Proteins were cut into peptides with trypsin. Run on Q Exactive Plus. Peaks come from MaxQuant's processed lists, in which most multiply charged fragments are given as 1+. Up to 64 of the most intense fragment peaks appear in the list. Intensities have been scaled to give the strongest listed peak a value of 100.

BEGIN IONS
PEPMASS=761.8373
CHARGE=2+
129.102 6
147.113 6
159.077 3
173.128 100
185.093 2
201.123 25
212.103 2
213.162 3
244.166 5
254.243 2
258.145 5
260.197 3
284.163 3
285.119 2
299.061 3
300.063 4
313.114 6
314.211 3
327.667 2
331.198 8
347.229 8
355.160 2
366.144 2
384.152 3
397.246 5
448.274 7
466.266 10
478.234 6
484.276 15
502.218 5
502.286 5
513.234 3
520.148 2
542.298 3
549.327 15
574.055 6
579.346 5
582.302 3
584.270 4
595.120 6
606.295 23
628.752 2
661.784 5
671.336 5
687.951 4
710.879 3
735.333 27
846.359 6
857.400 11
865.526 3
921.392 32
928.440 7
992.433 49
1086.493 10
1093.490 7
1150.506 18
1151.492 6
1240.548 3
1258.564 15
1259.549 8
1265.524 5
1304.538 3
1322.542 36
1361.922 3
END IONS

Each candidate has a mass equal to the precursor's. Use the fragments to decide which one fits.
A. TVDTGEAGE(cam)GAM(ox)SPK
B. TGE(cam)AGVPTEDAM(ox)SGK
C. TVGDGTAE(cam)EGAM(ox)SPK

C fits best. The counts of b and y ions that match are 8 for A, 2 for B and 15 for C.

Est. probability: 0.90
Ion assignments:
mz,ion
129.102,y1-H2O
147.113,y1
159.077,internal GT
173.128,a2
185.093,internal SP
201.123,b2
244.166,y2
258.145,b3
331.198,y3
355.160,b4-H2O
478.234,y4
513.234,b6-H2O
542.298,y6-CH4SO
584.270,b7-H2O
606.295,y6
661.784,y13++
671.336,y7-CH4SO
735.333,y7
857.400,y8-CH4SO
921.392,y8
928.440,y9-CH4SO
992.433,y9
1093.490,y10
1150.506,y11
1265.524,y12
1304.538,y13-H2O
1322.542,y13